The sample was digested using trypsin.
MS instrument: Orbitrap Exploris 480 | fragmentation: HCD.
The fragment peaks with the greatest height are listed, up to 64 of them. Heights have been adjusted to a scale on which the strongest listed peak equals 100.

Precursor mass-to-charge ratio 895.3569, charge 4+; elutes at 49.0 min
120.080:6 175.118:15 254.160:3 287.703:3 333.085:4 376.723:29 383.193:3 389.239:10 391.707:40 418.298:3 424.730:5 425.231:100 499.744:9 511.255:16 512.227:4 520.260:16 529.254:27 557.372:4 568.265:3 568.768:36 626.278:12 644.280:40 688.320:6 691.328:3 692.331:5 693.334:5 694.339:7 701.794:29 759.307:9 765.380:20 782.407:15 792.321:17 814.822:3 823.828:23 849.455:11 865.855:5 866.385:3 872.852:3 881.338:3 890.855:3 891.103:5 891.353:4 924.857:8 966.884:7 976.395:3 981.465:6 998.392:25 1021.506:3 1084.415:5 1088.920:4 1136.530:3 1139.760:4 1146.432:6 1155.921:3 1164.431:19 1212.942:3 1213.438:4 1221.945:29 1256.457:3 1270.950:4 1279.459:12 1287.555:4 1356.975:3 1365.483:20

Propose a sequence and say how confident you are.
[TMTpro]-LRC[Carbamidomethyl]N[Deamidated]GDN[Deamidated]DC[Carbamidomethyl]GDFSDEDDC[Carbamidomethyl]ESEPRPPC[Carbamidomethyl]R
Probability correct: 0.99

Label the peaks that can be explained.
b4²⁺ (425.231); y10²⁺ (644.280); y6²⁺ (391.707); b7²⁺ (568.768); y20²⁺ (1221.945); y11²⁺ (701.794); y4 (529.254); y16²⁺ (998.392); y13²⁺ (823.828); y6-NH3 (765.380); y23²⁺ (1365.483); y19²⁺ (1164.431); b11²⁺ (792.321); b6²⁺ (511.255); y6 (782.407); y1 (175.118); y21²⁺ (1279.459); b8²⁺ (626.278); b4 (849.455); y8²⁺ (499.744); y12²⁺ (759.307); y15²⁺ (924.857); b14²⁺ (966.884); immonium F (120.080); b17²⁺ (1146.432); y18²⁺ (1084.415); prec-NH3⁴⁺ (891.103); b12²⁺ (865.855); b16²⁺ (1088.920); y20-NH3²⁺ (1213.438); y10 (1287.555); y21-NH3²⁺ (1270.950); b2-NH3 (557.372); prec-NH3⁴⁺ isotope (891.353); y4-NH3 (512.227); int. C[Carbamidomethyl]N[Deamidated]G (333.085); y23-NH3²⁺ (1356.975); y13-H2O²⁺ (814.822); y19-NH3²⁺ (1155.921); y14²⁺ (881.338); int. PR (254.160); b1 (418.298); b7 (1136.530); b2²⁺ (287.703); y6-NH3²⁺ (383.193); b6 (1021.506); y20-H2O²⁺ (1212.942); prec-H2O⁴⁺ (890.855)

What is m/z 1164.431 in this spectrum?
The signal at m/z 1164.431 corresponds to y19²⁺, namely the last 19 residues (CGDFSDEDDCESEPRPPCR), charge 2+.

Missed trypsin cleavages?
1 missed, following R2.

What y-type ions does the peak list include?
y1, y4, y6, y8, y10, y11, y12, y13, y14, y15, y16, y18, y19, y20, y21 and y23.